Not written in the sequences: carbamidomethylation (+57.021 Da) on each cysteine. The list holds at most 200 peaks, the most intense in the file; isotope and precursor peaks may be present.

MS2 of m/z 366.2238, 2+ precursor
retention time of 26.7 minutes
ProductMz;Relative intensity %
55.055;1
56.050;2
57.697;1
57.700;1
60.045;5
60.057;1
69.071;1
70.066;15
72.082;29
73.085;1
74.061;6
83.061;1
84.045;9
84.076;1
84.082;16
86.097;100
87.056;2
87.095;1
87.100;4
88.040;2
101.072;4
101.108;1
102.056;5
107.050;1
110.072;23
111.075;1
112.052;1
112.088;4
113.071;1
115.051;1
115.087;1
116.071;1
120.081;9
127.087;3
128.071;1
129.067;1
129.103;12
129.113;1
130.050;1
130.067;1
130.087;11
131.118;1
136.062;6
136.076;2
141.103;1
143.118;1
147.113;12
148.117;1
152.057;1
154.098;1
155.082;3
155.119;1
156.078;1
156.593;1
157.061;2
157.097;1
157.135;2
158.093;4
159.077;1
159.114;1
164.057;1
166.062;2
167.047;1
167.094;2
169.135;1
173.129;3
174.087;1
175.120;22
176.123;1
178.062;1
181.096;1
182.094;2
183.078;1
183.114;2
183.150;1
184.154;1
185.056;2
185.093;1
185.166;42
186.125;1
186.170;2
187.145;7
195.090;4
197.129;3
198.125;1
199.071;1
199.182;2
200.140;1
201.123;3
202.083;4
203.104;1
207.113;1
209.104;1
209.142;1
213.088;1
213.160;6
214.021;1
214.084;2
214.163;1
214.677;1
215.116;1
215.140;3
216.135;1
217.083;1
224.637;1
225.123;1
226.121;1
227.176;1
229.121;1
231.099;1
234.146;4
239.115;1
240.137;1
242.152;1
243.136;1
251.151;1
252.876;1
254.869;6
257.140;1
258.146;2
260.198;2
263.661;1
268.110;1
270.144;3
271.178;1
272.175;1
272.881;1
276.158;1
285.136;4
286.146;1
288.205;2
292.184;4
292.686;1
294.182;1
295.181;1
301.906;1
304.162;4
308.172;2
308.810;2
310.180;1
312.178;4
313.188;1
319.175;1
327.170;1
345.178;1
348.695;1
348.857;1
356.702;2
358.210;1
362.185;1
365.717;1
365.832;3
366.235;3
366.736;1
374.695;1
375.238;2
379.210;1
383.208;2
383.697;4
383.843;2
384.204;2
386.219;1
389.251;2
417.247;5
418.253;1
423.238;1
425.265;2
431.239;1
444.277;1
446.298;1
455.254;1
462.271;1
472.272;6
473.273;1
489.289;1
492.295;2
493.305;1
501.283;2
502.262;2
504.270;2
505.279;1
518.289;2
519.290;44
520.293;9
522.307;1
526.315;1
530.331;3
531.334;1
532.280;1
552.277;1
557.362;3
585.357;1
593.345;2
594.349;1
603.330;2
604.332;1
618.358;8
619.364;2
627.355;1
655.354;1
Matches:
#1 LVGSSLR, 0.99
Modifications: none; Precursor error: -0.9 ppm; Explained intensity: 48%; Backbone bonds with an ion: 6 of 6; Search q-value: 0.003; Protein match: SH3 domain-binding protein 1 (SH3BP1, Q9Y3L3); Protein positions: 609-615; Organism: Homo sapiens; Residues the ladder does not order: none
Peaks accounted for:
ion	m/z
immonium L/I	86.097
y5	519.290
a2	185.166
immonium V	72.082
y1	175.120
internal VG-CO	129.103
y5 iso1	520.293
y6	618.358
b2	213.160
immonium S	60.045
immonium L/I iso1	87.100
y1-NH3	158.093
immonium R-NH3	112.088
internal SL-CO	173.129
internal SL	201.123
a2 iso1	186.170
y5-H2O	501.283
y5-NH3	502.262
y3	375.238
y2	288.205
y6 iso1	619.364
internal SL-H2O	183.114
y2-NH3	271.178
y4	462.271
immonium R	129.113
y3-NH3	358.210
y1 iso1	176.123
immonium V iso1	73.085
internal GSSL	345.178
b2 iso1	214.163
internal VG	157.097

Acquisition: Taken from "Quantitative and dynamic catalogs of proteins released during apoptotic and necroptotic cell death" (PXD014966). Species: Homo sapiens. The sample: time: 3 h; method: label-free. Proteins were proteolysed with trypsin. Fragmented using HCD.